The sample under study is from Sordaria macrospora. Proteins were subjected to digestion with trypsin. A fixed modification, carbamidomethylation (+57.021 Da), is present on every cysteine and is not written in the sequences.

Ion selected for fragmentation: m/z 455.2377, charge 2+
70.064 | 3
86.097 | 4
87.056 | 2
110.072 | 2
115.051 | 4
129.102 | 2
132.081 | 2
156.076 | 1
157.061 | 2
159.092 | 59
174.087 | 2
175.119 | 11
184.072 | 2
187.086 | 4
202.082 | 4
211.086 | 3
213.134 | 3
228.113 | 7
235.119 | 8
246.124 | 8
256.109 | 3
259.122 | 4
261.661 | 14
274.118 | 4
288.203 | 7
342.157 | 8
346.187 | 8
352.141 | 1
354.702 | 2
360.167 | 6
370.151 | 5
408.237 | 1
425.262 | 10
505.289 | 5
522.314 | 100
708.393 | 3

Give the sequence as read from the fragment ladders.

Precursor: m/z 455.2377; charge: 2+; neutral mass: 908.461 Da.

For the y series, read from the C-terminus and start from water plus a proton (19.018):
y1 175.119: +156.101 = R
y2 288.203: +113.084 = L/I
y3 425.262: +137.059 = H
y4 522.314: +97.052 = P
y5 708.393: +186.079 = W
What remains between the final y ion and the whole peptide (MH+)? 201.08 = a gap that fits N + S (order open)

The b series goes from the N-terminus, and its starting value is a proton (1.007):
b? 115.051: +114.044 = perhaps N, or G + G
b? 202.082: +87.031 = S

These singly charged ions give only part of the sequence: [114.044]SWPHLR. L = Leu or Ile.

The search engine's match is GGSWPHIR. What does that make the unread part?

The gap of 114.044 is GG, calculated 114.043.
The peptide's calculated mass is 908.462 Da.

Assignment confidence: 0.99
Labelled peaks: P immonium (70.064), L/I immonium (86.097), a2 (87.056), H immonium (110.072), b2 (115.051), W immonium (159.092), a3 (174.087), y1 (175.119), b3-H2O (184.072), b3 (202.082), int(PH) (235.119), int(SW-CO) (246.124), int(SW-H2O) (256.109), y4^2 (261.661), int(SW) (274.118), y2 (288.203), y5-NH3^2 (346.187), y5^2 (354.702), b4-H2O (370.151), y3-NH3 (408.237), y3 (425.262), y4-NH3 (505.289), y4 (522.314), y5 (708.393)